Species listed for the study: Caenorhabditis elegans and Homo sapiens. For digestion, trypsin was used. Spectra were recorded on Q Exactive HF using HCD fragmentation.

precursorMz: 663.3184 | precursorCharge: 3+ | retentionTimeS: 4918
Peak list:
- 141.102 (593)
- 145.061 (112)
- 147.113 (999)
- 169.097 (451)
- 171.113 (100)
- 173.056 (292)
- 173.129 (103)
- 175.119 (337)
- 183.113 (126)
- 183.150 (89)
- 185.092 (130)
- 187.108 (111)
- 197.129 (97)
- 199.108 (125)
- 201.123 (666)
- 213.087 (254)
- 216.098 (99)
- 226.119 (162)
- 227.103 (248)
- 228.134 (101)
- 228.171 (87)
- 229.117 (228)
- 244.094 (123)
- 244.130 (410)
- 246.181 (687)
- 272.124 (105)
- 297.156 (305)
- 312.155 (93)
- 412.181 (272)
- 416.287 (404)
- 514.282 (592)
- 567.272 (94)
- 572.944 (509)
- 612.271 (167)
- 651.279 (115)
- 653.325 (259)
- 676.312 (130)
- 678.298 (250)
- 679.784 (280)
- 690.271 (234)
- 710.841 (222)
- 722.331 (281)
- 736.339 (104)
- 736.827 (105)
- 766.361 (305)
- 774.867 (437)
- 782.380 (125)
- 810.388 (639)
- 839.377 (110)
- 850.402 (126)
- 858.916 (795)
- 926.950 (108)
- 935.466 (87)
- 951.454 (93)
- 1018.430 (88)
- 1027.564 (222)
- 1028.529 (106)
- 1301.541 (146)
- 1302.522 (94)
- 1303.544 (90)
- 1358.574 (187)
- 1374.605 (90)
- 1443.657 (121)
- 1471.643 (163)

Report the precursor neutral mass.
First m/z − 1.00728, then × 3: 1986.933 Da.

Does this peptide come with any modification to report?
Yes, as follows: deamidation on N1.

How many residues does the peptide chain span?
It contains 19 residues.

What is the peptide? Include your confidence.
  N[Deamidated]GVPAQDYDGPRDADGIVK [confident]

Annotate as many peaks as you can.
141.102 int(PA-CO) | 145.061 a2 | 147.113 y1 | 169.097 int(PA) | 171.113 int(GI) | 173.056 b2 | 197.129 int(VP) | 216.098 int(QD-CO) | 228.171 y2-H2O | 244.094 int(QD) | 244.130 a3 | 246.181 y2 | 272.124 b3 | 297.156 int(PAQ) | 412.181 int(PAQD) | 416.287 y4 | 514.282 y10²⁺ | 572.944 y16³⁺ | 612.271 int(PRDADG) | 653.325 y12²⁺ | 690.271 int(PAQDYD) | 710.841 y13²⁺ | 766.361 y14-NH3²⁺ | 774.867 y14²⁺ | 810.388 y15²⁺ | 850.402 y16-NH3²⁺ | 858.916 y16²⁺ | 1027.564 y10